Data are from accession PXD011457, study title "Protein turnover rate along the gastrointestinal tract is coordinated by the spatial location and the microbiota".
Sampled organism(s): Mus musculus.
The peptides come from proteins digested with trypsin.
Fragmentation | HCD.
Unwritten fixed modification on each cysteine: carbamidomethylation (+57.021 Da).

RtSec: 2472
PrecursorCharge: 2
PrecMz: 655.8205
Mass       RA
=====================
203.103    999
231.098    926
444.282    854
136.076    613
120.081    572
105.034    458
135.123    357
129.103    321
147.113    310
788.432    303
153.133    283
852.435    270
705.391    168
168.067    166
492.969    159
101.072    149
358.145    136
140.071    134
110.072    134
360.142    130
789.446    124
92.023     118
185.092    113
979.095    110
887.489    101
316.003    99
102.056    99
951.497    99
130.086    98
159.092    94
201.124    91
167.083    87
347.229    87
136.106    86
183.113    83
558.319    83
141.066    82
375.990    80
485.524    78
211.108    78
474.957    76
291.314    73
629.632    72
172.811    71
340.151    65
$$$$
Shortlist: {"TEEVM[Oxidation]FNPSLK": "99%"}
Molecular formula: C57H91N13O20S
Theoretical neutral mass: 1309.6224 Da
Bonds covered: 7 of 10
Precursor neutral mass: 1309.626 Da
Stretches of unproven order: T1-E2, F6-N7, S9-L10
Interpreted peaks:
m/z 102.056: imm(E)
m/z 120.081: imm(F)
m/z 129.103: y1-H2O
m/z 130.086: y1-NH3
m/z 147.113: y1
m/z 167.083: internal PS-H2O
m/z 183.113: internal SL-H2O
m/z 185.092: internal PS
m/z 201.124: internal SL
m/z 203.103: a2
m/z 231.098: b2
m/z 347.229: y3
m/z 360.142: b3
m/z 444.282: y4
m/z 705.391: y6
m/z 788.432: y7-CH4SO
m/z 852.435: y7
m/z 951.497: y8